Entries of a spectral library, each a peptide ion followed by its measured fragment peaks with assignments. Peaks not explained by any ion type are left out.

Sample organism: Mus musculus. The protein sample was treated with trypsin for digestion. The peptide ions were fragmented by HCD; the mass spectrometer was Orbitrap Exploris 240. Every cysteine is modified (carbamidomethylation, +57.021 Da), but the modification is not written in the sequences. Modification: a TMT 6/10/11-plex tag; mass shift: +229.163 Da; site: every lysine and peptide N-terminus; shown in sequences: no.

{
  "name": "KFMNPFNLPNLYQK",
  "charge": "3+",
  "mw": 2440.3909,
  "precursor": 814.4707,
  "peaks": [
  {"x": 120.081, "ab": 18, "ion": "Imm-F"},
  {"x": 136.076, "ab": 27, "ion": "Imm-Y"},
  {"x": 230.169, "ab": 51, "ion": "tag ion"},
  {"x": 325.186, "ab": 13, "ion": "internal NLP"},
  {"x": 359.171, "ab": 12, "ion": "internal NPF"},
  {"x": 376.275, "ab": 33, "ion": "y1"},
  {"x": 490.293, "ab": 76, "ion": "b4^2+"},
  {"x": 496.293, "ab": 9, "ion": "y6^2+"},
  {"x": 504.334, "ab": 34, "ion": "y2"},
  {"x": 538.819, "ab": 24, "ion": "b5^2+"},
  {"x": 587.427, "ab": 10, "ion": "b1"},
  {"x": 612.354, "ab": 39, "ion": "b6^2+"},
  {"x": 667.397, "ab": 39, "ion": "y3"},
  {"x": 669.375, "ab": 100, "ion": "b7^2+"},
  {"x": 725.916, "ab": 18, "ion": "b8^2+"},
  {"x": 780.481, "ab": 17, "ion": "y4"},
  {"x": 865.537, "ab": 8, "ion": "b3"},
  {"x": 894.524, "ab": 16, "ion": "y5"},
  {"x": 979.580, "ab": 33, "ion": "b4"},
  {"x": 991.577, "ab": 74, "ion": "y6"},
  {"x": 1337.745, "ab": 17, "ion": "b7"}
]
}
Certainty: secure, 99%

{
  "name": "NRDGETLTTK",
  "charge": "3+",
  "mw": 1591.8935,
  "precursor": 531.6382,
  "peaks": [
  {"x": 112.087, "ab": 12, "ion": "Imm-R-NH3"},
  {"x": 230.170, "ab": 100, "ion": "tag ion"},
  {"x": 308.174, "ab": 19, "ion": "b3^2+"},
  {"x": 376.275, "ab": 77, "ion": "y1"},
  {"x": 401.206, "ab": 24, "ion": "b5^2+"},
  {"x": 451.729, "ab": 18, "ion": "b6^2+"},
  {"x": 477.323, "ab": 46, "ion": "y2"},
  {"x": 482.307, "ab": 25, "ion": "b2-H2O"},
  {"x": 508.272, "ab": 8, "ion": "b7^2+"},
  {"x": 525.634, "ab": 10, "ion": "prec-H2O^3+"},
  {"x": 525.968, "ab": 13, "ion": "prec-NH3^3+"},
  {"x": 558.796, "ab": 7, "ion": "b8^2+"},
  {"x": 578.371, "ab": 63, "ion": "y3"},
  {"x": 598.315, "ab": 9, "ion": "b3-NH3"},
  {"x": 655.335, "ab": 12, "ion": "b4-NH3"},
  {"x": 691.454, "ab": 15, "ion": "y4"},
  {"x": 784.378, "ab": 23, "ion": "b5-NH3"},
  {"x": 792.503, "ab": 10, "ion": "y5"},
  {"x": 801.406, "ab": 7, "ion": "b5"},
  {"x": 885.427, "ab": 18, "ion": "b6-NH3"}
]
}
Certainty: secure, 99%

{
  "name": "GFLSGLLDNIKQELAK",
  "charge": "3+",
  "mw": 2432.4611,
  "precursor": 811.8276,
  "peaks": [
  {"x": 120.081, "ab": 30, "ion": "Imm-F"},
  {"x": 201.122, "ab": 7, "ion": "internal LS"},
  {"x": 230.170, "ab": 100, "ion": "tag ion"},
  {"x": 287.191, "ab": 13, "ion": "b1"},
  {"x": 376.275, "ab": 31, "ion": "y1"},
  {"x": 406.265, "ab": 6, "ion": "a2"},
  {"x": 434.259, "ab": 15, "ion": "b2"},
  {"x": 447.312, "ab": 24, "ion": "y2"},
  {"x": 547.343, "ab": 19, "ion": "b3"},
  {"x": 560.396, "ab": 16, "ion": "y3"},
  {"x": 587.881, "ab": 14, "ion": "y6^2+"},
  {"x": 634.373, "ab": 13, "ion": "b4"},
  {"x": 689.439, "ab": 16, "ion": "y4"},
  {"x": 691.399, "ab": 16, "ion": "b5"},
  {"x": 701.445, "ab": 28, "ion": "y8^2+"},
  {"x": 701.946, "ab": 34, "ion": "y8^2+ isotope"},
  {"x": 713.453, "ab": 6, "ion": "internal NIKQ"},
  {"x": 776.485, "ab": 9, "ion": "a6"},
  {"x": 804.478, "ab": 19, "ion": "b6"},
  {"x": 806.152, "ab": 13, "ion": "prec-NH3^3+"},
  {"x": 808.992, "ab": 12, "ion": "b11^2+"},
  {"x": 809.493, "ab": 14, "ion": "b11^2+ isotope"},
  {"x": 817.502, "ab": 21, "ion": "y5"},
  {"x": 917.569, "ab": 7, "ion": "b7"},
  {"x": 937.544, "ab": 10, "ion": "b13^2+"},
  {"x": 938.041, "ab": 15, "ion": "b13^2+ isotope"},
  {"x": 944.069, "ab": 9, "ion": "y13^2+"},
  {"x": 944.571, "ab": 13, "ion": "y13^2+ isotope"},
  {"x": 994.081, "ab": 6, "ion": "b14^2+"},
  {"x": 994.587, "ab": 10, "ion": "b14^2+ isotope"},
  {"x": 1029.600, "ab": 9, "ion": "b15^2+"},
  {"x": 1032.592, "ab": 37, "ion": "b8"},
  {"x": 1146.632, "ab": 13, "ion": "b9"},
  {"x": 1174.757, "ab": 11, "ion": "y6"},
  {"x": 1259.715, "ab": 7, "ion": "b10"}
]
}
Certainty: secure, 99%

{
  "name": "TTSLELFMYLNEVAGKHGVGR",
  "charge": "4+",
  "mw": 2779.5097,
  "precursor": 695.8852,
  "peaks": [
  {"x": 120.081, "ab": 100, "ion": "Imm-F"},
  {"x": 136.076, "ab": 30, "ion": "Imm-Y"},
  {"x": 175.119, "ab": 23, "ion": "y1"},
  {"x": 230.170, "ab": 21, "ion": "tag ion"},
  {"x": 505.807, "ab": 8, "ion": "y8^2+"},
  {"x": 519.296, "ab": 11, "ion": "b3"},
  {"x": 555.339, "ab": 11, "ion": "y9^2+"},
  {"x": 632.381, "ab": 14, "ion": "b4"},
  {"x": 676.883, "ab": 28, "ion": "y11^2+"},
  {"x": 733.425, "ab": 26, "ion": "y12^2+"},
  {"x": 761.424, "ab": 57, "ion": "b5"},
  {"x": 814.956, "ab": 22, "ion": "y13^2+"},
  {"x": 874.508, "ab": 35, "ion": "b6"},
  {"x": 880.478, "ab": 12, "ion": "y14^2+"},
  {"x": 1021.577, "ab": 16, "ion": "b7"}
]
}
Certainty: secure, 99%